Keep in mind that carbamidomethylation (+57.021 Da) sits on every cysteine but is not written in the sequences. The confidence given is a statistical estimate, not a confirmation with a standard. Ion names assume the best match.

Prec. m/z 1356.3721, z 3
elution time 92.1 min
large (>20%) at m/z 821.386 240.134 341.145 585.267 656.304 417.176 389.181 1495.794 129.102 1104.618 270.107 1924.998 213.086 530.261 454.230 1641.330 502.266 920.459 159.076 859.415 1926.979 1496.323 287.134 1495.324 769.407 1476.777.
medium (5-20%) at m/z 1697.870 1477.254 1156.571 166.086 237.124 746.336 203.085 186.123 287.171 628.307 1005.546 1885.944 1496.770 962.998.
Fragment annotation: 159.076 = b2 | 166.086 = y1 | 237.124 = y2 | 240.134 = b3-H2O | 270.107 = int. PDG | 287.171 = int. TGK | 341.145 = int. PDQ | 389.181 = int. PQY | 417.176 = int. PDGF | 454.230 = int. PDQL | 502.266 = int. PQYI | 530.261 = int. PDGFL | 585.267 = int. PDQLM | 656.304 = b7-H2O | 821.386 = y7 | 920.459 = y8 | 962.998 = y17(2+) | 1156.571 = y10 | 1924.998 = y17
Suggested sequence: ASVPDGFLSELTQQLAQATGKPPQYIAVHVVPDQLMAF
Conf.: low, 60%
Runners-up: something else [low, 40%]

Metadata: Source species: Homo sapiens. Experimental condition: strain: MCF-7; material: cell lysate; method: SILAC, Q Exactive; silac pair: MCF-7 vs MCF-7 control. Peptides were fragmented with HCD.